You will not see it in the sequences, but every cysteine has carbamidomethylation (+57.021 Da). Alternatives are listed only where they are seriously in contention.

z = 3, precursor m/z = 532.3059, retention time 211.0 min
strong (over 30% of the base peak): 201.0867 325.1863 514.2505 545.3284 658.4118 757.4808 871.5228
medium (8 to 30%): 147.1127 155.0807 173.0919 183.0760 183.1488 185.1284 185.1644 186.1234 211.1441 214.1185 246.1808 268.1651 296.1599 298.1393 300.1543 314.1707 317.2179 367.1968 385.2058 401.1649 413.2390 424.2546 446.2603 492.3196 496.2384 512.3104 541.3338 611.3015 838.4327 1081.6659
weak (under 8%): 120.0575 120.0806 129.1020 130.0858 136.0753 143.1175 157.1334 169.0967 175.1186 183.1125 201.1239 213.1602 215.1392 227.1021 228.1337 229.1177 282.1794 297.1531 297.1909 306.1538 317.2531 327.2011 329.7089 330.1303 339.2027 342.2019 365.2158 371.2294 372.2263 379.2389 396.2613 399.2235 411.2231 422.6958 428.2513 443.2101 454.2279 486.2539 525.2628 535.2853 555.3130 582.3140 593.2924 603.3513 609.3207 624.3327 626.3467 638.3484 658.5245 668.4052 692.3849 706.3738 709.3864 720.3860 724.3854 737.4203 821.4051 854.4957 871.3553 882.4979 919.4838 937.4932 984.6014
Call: EAIAEPLNVIVEAVK
Chance of being right: 0.99
Modifications: none
Formula: C72H123N17O23
Mass error: -1.2 ppm
Neutral mass: 1593.896 Da
Annotated peaks: y1-H2O (129.1020); y1-NH3 (130.0858); y1 (147.1127); int(AI-CO) (157.1334); a2 (173.0919); b2-H2O (183.0760); int(PL-CO) (183.1488); int(AI) (185.1284); int(VI-CO) (185.1644); int(NV-CO) (186.1234); b2 (201.0867); int(VE-CO) (201.1239); int(PL) (211.1441); int(VI) (213.1602); int(NV) (214.1185); int(EP) (227.1021); int(LN) (228.1337); int(VE) (229.1177); y2 (246.1808); b3-H2O (296.1599); int(AEP) (298.1393); int(VEA) (300.1543); b3 (314.1707); y3 (317.2179); int(PLN) (325.1863); int(LNV) (327.2011); y6(2+) (329.7089); int(IVE) (342.2019); b4-H2O (367.1968); b4 (385.2058); int(VEAV) (399.2235); int(IAEP) (411.2231); int(IVEA) (413.2390); int(PLNV) (424.2546); y4-H2O (428.2513); y4 (446.2603); int(EPLN) (454.2279); a5 (486.2539); b5-H2O (496.2384); b5 (514.2505); y10(2+) (541.3338); y5 (545.3284); b6-H2O (593.2924); b6 (611.3015); y6 (658.4118); b7-H2O (706.3738); b7 (724.3854); y7 (757.4808); b8-NH3 (821.4051); b8 (838.4327); y8-NH3 (854.4957); y8 (871.5228); b9-H2O (919.4838); b9 (937.4932); y9 (984.6014); y10 (1081.6659)

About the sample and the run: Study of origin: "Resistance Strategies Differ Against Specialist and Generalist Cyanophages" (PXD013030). The sample: organism: Synechococcus; treatment: cyanophage infection. The peptides come from proteins digested with trypsin. Mass spectrometer: Q Exactive. Fragmentation method: HCD.